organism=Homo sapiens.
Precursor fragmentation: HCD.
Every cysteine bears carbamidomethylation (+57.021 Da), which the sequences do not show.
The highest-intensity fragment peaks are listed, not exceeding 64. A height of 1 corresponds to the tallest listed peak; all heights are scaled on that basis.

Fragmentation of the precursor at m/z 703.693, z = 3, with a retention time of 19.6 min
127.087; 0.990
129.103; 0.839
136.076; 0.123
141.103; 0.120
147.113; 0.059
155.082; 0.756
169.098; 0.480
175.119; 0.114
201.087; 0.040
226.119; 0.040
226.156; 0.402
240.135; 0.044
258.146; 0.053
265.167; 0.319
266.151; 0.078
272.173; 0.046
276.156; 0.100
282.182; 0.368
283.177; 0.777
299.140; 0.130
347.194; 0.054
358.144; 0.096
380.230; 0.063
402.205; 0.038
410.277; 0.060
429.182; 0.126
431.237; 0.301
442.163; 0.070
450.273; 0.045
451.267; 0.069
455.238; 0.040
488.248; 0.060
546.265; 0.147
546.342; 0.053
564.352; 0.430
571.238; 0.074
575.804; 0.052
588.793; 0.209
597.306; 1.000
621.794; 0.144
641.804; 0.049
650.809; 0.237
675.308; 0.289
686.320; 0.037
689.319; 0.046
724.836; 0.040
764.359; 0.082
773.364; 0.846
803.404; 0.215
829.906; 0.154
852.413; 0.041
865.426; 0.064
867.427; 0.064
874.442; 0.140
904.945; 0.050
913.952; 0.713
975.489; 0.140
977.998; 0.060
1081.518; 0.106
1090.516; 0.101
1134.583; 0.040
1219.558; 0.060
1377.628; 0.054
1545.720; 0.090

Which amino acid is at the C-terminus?
The residue is arginine (R).

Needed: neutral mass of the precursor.
Computed: 2108.057 Da. Method: (m/z − 1.00728) × 3.

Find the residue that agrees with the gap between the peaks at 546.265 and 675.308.
Gap of 129.043 observed, consistent with residue mass 129.043 for glutamate (E).

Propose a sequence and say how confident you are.
GPKPALPAGTEDTAKEDAANR (confidence 0.99)

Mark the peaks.
175.119 → y1
431.237 → y4
546.265 → y5
675.308 → y6
803.404 → y7
402.205 → y7(2+)
874.442 → y8
975.489 → y9
488.248 → y9(2+)
1090.516 → y10
1219.558 → y11
1377.628 → y13
689.319 → y13(2+)
724.836 → y14(2+)
1545.720 → y15
773.364 → y15(2+)
829.906 → y16(2+)
865.426 → y17(2+)
913.952 → y18(2+)
977.998 → y19(2+)
155.082 → b2
283.177 → b3
380.230 → b4
451.267 → b5
564.352 → b6
1134.583 → b12
764.359 → y15-H2O(2+)
904.945 → y18-H2O(2+)
265.167 → b3-H2O
266.151 → b3-NH3
546.342 → b6-H2O
127.087 → a2
141.103 → internal PA-CO
169.098 → internal PA
226.119 → internal PAG
226.156 → internal PK
240.135 → internal KE-H2O
258.146 → internal KE
282.182 → internal PAL
410.277 → internal KPAL
450.273 → internal PALPA
571.238 → internal PAGTED